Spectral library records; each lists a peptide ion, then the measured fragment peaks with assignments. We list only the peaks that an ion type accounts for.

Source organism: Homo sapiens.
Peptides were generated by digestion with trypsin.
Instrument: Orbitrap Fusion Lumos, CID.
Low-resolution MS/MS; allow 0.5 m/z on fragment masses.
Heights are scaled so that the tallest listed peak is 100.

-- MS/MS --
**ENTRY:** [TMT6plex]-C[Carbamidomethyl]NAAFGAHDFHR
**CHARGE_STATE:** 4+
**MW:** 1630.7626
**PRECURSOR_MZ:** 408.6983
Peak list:
230.2 : 2 y3^2
323.8 : 17 b4^2 or y8-H2O^3
329.7 : 15 y8^3
353.3 : 6 y9^3
377.0 : 2 y10^3
397.4 : 62 b5^2
420.4 : 21 y7^2
493.9 : 100 y8^2
504.3 : 15 b2
505.3 : 1 b2 M+1
529.4 : 53 y9^2
575.3 : 15 b3
576.3 : 2 b3 M+1
629.3 : 4 b4-NH3
646.4 : 6 b4
647.3 : 1 b4 M+1
Match confidence: very strong

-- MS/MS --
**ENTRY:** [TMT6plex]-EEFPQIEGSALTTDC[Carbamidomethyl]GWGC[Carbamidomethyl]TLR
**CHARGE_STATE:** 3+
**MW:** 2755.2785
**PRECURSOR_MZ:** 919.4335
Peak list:
389.3 : 13 y3
487.4 : 7 b6^2
549.3 : 29 y4
551.9 : 14 b7^2
580.4 : 12 b8^2
606.4 : 100 y5
623.9 : 7 b9^2
635.4 : 37 b3
659.5 : 19 b10^2
716.0 : 32 b11^2
757.5 : 13 b12-H2O^2
766.5 : 40 b12^2
792.5 : 15 y6
808.1 : 46 b13-H2O^2
818.9 : 11 y15-H2O^2
849.5 : 30 y7
860.5 : 21 b5
865.7 : 7 b14-H2O^2
874.5 : 11 b14^2
973.7 : 30 b6
983.1 : 9 b16^2
1009.5 : 28 y8
1067.2 : 10 b17-H2O^2
1076.1 : 47 b17^2
1095.6 : 6 b18-H2O^2
1102.7 : 25 b7
1104.7 : 28 b18^2
1124.5 : 45 y9
1159.7 : 7 b8
1184.7 : 11 b19^2
1225.6 : 41 y10
1246.7 : 13 b9
1282.7 : 28 b21-H2O^2
1291.7 : 17 b21^2
1317.8 : 34 b10
1326.6 : 33 y11
1430.8 : 34 b11
1439.8 : 11 y12
1531.9 : 14 b12
1632.9 : 8 b13
Match confidence: very strong